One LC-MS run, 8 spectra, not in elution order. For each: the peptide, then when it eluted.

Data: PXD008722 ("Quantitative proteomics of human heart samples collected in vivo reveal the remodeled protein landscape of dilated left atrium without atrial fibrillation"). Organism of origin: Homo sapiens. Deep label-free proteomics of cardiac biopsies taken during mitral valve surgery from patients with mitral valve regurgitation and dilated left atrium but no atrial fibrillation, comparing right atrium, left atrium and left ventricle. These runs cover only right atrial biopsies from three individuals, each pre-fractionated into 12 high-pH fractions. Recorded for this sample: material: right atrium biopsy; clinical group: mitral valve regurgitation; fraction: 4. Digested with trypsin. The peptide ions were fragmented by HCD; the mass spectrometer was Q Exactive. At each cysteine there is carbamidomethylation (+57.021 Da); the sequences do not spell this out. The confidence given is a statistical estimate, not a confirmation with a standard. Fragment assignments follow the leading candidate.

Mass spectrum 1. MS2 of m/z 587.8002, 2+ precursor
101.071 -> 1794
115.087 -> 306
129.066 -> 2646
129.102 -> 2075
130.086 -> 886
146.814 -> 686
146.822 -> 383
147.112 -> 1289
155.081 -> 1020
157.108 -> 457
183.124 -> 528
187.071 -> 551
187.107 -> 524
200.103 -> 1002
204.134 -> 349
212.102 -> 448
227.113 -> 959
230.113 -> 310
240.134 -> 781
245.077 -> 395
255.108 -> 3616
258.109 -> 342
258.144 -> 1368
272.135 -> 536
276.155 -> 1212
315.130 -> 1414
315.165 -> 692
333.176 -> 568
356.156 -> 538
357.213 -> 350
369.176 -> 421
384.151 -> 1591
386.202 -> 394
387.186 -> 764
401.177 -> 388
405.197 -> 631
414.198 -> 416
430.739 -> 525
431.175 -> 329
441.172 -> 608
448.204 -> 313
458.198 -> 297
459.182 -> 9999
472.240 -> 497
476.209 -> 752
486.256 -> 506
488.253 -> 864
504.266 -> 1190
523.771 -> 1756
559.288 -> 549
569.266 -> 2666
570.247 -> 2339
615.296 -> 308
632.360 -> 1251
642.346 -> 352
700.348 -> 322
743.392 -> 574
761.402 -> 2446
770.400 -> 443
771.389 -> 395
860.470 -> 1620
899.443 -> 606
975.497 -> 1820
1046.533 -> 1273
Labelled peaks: 101.071 is a2, 129.066 is b2, 129.102 is y1-H2O, 130.086 is y1-NH3, 147.112 is y1, 187.071 is AD internal, 200.103 is b3, 258.109 is AAD internal, 258.144 is y2-H2O, 276.155 is y2, 315.130 is b4, 357.213 is VEK internal, 386.202 is a5, 387.186 is y3-H2O, 405.197 is y3, 414.198 is b5, 430.739 is y7++, 472.240 is DVEK internal, 486.256 is y4-H2O, 488.253 is y8++, 504.266 is y4, 523.771 is y9++, 559.288 is y10++, 632.360 is y5, 743.392 is y6-H2O, 761.402 is y6, 770.400 is b8, 860.470 is y7, 899.443 is b9, 975.497 is y8, 1046.533 is y9
Best candidate: GAADVEKVEEK (prob. 0.99)
tR = 11.4 min

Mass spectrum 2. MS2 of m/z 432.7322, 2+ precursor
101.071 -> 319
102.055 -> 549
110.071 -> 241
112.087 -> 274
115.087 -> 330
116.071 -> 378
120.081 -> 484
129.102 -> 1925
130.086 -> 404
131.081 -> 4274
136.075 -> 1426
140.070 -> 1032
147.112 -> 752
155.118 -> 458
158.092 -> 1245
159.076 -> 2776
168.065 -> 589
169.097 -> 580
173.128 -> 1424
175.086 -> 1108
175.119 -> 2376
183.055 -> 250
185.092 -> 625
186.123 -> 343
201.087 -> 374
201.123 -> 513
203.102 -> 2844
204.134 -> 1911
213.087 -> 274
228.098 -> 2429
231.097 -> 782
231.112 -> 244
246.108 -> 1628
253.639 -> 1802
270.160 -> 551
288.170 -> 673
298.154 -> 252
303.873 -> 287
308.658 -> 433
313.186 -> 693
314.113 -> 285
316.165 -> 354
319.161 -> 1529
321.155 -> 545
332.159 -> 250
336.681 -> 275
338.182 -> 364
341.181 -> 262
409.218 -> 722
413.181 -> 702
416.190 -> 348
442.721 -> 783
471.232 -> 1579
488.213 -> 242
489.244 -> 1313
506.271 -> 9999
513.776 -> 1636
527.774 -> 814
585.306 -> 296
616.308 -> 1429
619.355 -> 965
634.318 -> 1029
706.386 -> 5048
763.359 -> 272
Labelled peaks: 112.087 is immonium R-NH3, 131.081 is a2, 136.075 is immonium Y, 158.092 is y1-NH3, 159.076 is b2, 169.097 is PA internal, 173.128 is SL-CO internal, 175.119 is y1, 201.123 is SL internal, 228.098 is b3-H2O, 246.108 is b3, 253.639 is y4++, 321.155 is y2-NH3, 332.159 is PAY internal, 338.182 is y2, 341.181 is b4-H2O, 409.218 is y3, 489.244 is y4-NH3, 506.271 is y4, 619.355 is y5, 706.386 is y6
Best candidate: SASLPAYR (prob. 0.99)
tR = 19.3 min

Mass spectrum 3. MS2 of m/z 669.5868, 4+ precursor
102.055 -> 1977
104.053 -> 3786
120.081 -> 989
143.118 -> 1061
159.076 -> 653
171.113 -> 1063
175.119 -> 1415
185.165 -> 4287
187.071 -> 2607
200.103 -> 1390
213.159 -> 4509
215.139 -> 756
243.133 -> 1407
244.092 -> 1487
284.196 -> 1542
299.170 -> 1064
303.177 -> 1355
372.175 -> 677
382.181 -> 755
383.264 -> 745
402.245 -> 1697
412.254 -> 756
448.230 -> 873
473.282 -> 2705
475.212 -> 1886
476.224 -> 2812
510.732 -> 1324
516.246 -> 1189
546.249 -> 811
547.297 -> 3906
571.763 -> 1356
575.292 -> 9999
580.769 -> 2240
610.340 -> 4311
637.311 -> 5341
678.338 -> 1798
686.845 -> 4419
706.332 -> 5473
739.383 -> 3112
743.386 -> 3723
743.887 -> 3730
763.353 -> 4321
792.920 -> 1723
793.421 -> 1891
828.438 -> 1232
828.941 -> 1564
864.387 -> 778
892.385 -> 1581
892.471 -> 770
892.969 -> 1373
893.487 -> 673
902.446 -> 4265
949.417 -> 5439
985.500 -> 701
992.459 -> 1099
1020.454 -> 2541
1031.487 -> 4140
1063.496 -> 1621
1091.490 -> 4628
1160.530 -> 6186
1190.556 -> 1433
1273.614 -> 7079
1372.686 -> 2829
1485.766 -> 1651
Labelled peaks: 102.055 is immonium E, 104.053 is immonium M, 120.081 is immonium F, 143.118 is AV-CO internal, 159.076 is GE-CO internal, 171.113 is AV internal, 175.119 is y1, 185.165 is VL-CO internal, 187.071 is GE internal, 200.103 is GAA internal, 213.159 is VL internal, 215.139 is LE-CO internal, 243.133 is LE internal, 244.092 is GEG internal, 284.196 is AVL internal, 299.170 is AVQ internal, 303.177 is y2, 372.175 is LEE internal, 382.181 is b7++, 383.264 is AVLV internal, 402.245 is y3, 448.230 is a4, 473.282 is y4, 475.212 is b9++, 476.224 is b4, 510.732 is b10++, 516.246 is y8++, 546.249 is b11++, 547.297 is a5, 571.763 is y9-H2O++, 575.292 is b5, 580.769 is y9++, 610.340 is y5, 637.311 is y10++, 678.338 is a6, 686.845 is y11++, 706.332 is b6, 739.383 is y6, 743.386 is y12++, 743.887 is y12++ M+1, 763.353 is b7, 792.920 is y13++, 793.421 is y13++ M+1, 828.438 is y14++, 828.941 is y14++ M+1, 892.471 is y16++, 892.969 is y16++ M+1, 902.446 is y7, 949.417 is b9, 985.500 is y18++, 992.459 is a10, 1020.454 is b10, 1031.487 is y8, 1063.496 is a11, 1091.490 is b11, 1160.530 is y9, 1190.556 is b12, 1273.614 is y10, 1372.686 is y11, 1485.766 is y12
Best candidate: RDGFVMGEGAAVLVLEEYEHAVQR (prob. 0.99)
tR = 56.8 min

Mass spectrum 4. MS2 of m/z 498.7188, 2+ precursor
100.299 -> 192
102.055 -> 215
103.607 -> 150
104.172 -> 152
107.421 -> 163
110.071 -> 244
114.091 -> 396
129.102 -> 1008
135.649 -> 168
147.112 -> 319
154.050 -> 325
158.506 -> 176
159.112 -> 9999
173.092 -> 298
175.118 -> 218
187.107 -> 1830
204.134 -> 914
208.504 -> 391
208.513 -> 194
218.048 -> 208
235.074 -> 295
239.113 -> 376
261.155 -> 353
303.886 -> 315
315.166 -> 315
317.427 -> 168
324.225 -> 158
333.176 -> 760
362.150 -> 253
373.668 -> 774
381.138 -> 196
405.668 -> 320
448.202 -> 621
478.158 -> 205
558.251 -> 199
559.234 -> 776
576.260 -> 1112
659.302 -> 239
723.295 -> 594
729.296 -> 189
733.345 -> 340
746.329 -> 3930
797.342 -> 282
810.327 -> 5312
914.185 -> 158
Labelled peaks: 102.055 is immonium E, 129.102 is y1-H2O, 147.112 is y1, 159.112 is a2, 187.107 is b2, 204.134 is y2, 235.074 is SM[Oxidation] internal, 315.166 is y3-H2O, 333.176 is y3, 362.150 is y6++, 373.668 is y7-CH4SO++, 405.668 is y7++, 448.202 is y4, 478.158 is SM[Oxidation]QD internal, 558.251 is y5-H2O, 559.234 is y5-NH3, 576.260 is y5, 659.302 is y6-CH4SO, 723.295 is y6, 746.329 is y7-CH4SO, 810.327 is y7
Best candidate: SVSM[Oxidation]QDEGK (prob. 0.99)
tR = 1.3 min

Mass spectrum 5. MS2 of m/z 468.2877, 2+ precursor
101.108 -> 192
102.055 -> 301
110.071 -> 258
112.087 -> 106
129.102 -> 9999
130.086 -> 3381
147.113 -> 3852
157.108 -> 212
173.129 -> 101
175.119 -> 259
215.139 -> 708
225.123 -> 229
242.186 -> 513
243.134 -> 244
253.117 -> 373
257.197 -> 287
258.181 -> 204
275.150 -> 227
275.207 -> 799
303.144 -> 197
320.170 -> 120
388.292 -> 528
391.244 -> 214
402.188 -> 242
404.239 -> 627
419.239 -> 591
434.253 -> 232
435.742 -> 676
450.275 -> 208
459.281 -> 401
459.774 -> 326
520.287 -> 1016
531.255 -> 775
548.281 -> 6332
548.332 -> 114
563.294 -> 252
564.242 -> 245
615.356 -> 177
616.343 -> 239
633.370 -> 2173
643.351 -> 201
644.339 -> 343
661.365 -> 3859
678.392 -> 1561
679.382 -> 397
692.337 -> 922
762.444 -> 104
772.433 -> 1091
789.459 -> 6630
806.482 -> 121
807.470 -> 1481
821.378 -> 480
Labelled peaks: 101.108 is immonium K, 102.055 is immonium E, 112.087 is immonium R-NH3, 129.102 is y1-H2O, 130.086 is y1-NH3, 147.113 is y1, 215.139 is EL-CO internal, 225.123 is EL-H2O internal, 242.186 is LK internal, 243.134 is EL internal, 257.197 is y2-H2O, 258.181 is y2-NH3, 275.207 is y2, 303.144 is b2-NH3, 320.170 is b2, 388.292 is y3, 391.244 is a3, 419.239 is b3, 459.281 is precursor-H2O++, 459.774 is precursor-NH3++, 520.287 is a4, 531.255 is b4-NH3, 548.281 is b4, 633.370 is a5, 643.351 is b5-H2O, 644.339 is b5-NH3, 661.365 is b5, 762.444 is y6-NH3, 772.433 is b6-NH3, 789.459 is b6
Best candidate: RYVELKK (prob. 0.99)
tR = 7.5 min

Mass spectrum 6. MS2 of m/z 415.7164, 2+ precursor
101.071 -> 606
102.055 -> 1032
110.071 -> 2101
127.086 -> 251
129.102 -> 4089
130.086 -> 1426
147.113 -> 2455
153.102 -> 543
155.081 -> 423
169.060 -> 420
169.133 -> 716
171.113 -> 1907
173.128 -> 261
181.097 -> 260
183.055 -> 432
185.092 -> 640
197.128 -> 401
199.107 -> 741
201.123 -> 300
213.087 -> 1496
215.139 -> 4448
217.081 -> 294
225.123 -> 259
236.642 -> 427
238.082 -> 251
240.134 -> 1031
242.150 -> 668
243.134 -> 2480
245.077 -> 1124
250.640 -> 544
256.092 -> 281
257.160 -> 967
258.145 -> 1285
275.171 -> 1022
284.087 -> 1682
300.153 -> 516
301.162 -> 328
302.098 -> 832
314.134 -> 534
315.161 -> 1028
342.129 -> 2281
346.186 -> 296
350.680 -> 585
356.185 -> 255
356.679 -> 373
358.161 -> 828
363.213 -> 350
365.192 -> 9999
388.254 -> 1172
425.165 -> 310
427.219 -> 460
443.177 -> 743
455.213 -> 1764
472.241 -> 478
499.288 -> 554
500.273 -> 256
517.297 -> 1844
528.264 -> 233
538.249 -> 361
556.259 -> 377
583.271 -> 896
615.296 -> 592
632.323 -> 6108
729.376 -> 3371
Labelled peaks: 101.071 is immonium Q, 102.055 is immonium E, 129.102 is y1-H2O, 130.086 is y1-NH3, 147.113 is y1, 171.113 is a2, 181.097 is b2-H2O, 185.092 is PD-CO internal, 199.107 is b2, 213.087 is PD internal, 215.139 is EL-CO internal, 217.081 is DE-CO internal, 225.123 is EL-H2O internal, 242.150 is LQ internal, 243.134 is EL internal, 245.077 is DE internal, 250.640 is y4-NH3++, 257.160 is y2-H2O, 258.145 is y2-NH3, 275.171 is y2, 314.134 is b3, 342.129 is PDE internal, 356.185 is y6-H2O++, 356.679 is y6-NH3++, 358.161 is DEL internal, 365.192 is y6++, 388.254 is y3, 425.165 is b4-H2O, 443.177 is b4, 455.213 is PDEL internal, 499.288 is y4-H2O, 500.273 is y4-NH3, 517.297 is y4, 528.264 is a5, 538.249 is b5-H2O, 556.259 is b5, 583.271 is PDELQ internal, 615.296 is y5-NH3, 632.323 is y5, 729.376 is y6
Best candidate: TPDELQK (prob. 0.99)
tR = 9.6 min

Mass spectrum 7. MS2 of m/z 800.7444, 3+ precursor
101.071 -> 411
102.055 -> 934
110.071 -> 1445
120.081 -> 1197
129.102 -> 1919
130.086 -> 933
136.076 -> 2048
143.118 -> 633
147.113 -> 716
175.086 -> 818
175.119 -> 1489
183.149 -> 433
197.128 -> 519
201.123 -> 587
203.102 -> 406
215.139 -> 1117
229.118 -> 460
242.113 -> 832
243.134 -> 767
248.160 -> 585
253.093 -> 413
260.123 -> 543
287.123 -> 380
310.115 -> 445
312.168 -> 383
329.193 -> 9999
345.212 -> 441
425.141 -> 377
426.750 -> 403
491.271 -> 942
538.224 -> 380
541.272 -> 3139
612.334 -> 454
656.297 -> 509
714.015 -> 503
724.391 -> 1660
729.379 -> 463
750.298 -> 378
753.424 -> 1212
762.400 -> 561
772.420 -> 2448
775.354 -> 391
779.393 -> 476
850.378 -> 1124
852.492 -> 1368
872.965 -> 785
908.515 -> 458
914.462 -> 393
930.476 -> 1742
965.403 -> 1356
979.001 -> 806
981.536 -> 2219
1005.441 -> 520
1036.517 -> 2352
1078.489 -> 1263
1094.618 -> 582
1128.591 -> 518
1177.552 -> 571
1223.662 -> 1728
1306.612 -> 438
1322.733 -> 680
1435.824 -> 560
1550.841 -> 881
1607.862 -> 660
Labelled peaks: 102.055 is immonium E, 110.071 is immonium H, 175.119 is y1, 201.123 is VE-CO internal, 215.139 is EL-CO internal, 229.118 is VE internal, 243.134 is EL internal, 253.093 is HD internal, 310.115 is DGH internal, 312.168 is y3-NH3, 329.193 is y3, 425.141 is DGHD internal, 426.750 is b8++, 491.271 is b9++, 541.272 is y5, 612.334 is b11++, 656.297 is y6, 729.379 is y20+++, 753.424 is b7, 762.400 is y21+++, 775.354 is y7-H2O, 850.378 is y8, 852.492 is b8, 872.965 is b16++, 930.476 is b17++, 965.403 is y9, 979.001 is b18++, 981.536 is b9, 1036.517 is b19++, 1078.489 is y10, 1094.618 is b10, 1177.552 is y11, 1223.662 is b11, 1306.612 is y12, 1322.733 is b12, 1435.824 is b13, 1550.841 is b14, 1607.862 is b15
Best candidate: DVRTPLAVELEVLDGHDPDPGR (prob. 0.99)
tR = 54.4 min

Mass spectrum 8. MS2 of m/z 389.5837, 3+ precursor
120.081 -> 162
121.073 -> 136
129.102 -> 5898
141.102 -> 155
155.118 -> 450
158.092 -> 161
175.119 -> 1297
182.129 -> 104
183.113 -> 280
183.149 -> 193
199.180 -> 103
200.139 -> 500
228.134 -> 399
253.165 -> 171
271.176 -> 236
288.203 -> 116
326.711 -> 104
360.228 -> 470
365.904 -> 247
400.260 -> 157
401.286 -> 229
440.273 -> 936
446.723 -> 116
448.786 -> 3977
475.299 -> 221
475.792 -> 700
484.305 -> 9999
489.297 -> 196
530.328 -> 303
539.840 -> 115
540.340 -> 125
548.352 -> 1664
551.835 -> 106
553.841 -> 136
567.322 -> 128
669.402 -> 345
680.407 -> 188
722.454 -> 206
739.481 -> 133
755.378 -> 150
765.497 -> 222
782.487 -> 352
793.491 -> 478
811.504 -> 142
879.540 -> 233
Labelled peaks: 158.092 is y1-NH3, 175.119 is y1, 182.129 is b2-H2O, 183.113 is b2-NH3, 200.139 is b2, 253.165 is b3-H2O, 271.176 is b3, 288.203 is y2, 365.904 is y9+++, 400.260 is y6++, 401.286 is y3, 440.273 is b8++, 448.786 is y7++, 475.299 is y8-H2O++, 475.792 is y8-NH3++, 484.305 is y8++, 530.328 is y4, 539.840 is y9-NH3++, 540.340 is y9-NH3++ M+1, 548.352 is y9++, 669.402 is y5-NH3, 722.454 is PLRELL internal, 782.487 is y6-NH3, 879.540 is b8
Best candidate: AKAPLRELLR (prob. 0.99)
tR = 22.0 min